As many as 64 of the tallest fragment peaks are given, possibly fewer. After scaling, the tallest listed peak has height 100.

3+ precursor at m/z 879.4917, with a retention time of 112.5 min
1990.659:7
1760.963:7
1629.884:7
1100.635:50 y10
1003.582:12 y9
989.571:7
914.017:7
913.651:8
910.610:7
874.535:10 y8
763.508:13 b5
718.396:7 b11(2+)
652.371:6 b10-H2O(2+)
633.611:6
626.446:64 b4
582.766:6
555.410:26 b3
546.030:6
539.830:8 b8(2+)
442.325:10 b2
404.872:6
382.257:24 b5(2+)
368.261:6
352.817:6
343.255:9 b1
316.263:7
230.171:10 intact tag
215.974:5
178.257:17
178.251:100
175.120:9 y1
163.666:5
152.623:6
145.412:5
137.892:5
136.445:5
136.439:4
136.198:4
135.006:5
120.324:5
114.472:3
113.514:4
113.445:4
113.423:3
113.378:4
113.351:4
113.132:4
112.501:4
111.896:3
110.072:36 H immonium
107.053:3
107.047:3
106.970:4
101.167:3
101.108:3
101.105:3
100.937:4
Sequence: [TMT6plex]-IVLAHLSDENNTPETALSTILR (almost certain, 99%)
Formula: C112[13C]4H195N30[15N]O38
Theoretical neutral mass: 2635.4384 Da
Precursor error: +5.6 ppm
Bond coverage: 11 of 21
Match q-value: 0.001
Protein match: Beta-lactamase domain protein (Dhaf_4916, B8G0H4)
Taxon: Desulfitobacterium hafniense
Neutral mass: 2635.453 Da
Residues whose order the peaks leave open: L6-D8, E9-N11, T15-L21

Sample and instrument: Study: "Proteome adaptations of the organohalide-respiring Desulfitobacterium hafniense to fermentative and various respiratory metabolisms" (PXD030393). Biological source: Desulfitobacterium hafniense DCB-2. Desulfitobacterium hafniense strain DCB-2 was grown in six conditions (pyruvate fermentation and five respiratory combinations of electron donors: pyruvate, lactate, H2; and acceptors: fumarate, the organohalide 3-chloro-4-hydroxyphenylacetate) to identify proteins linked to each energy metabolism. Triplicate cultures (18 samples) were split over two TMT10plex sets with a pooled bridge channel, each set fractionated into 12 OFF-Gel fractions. Protease used: trypsin. Spectra were acquired by HCD fragmentation; the instrument was Orbitrap Fusion Lumos.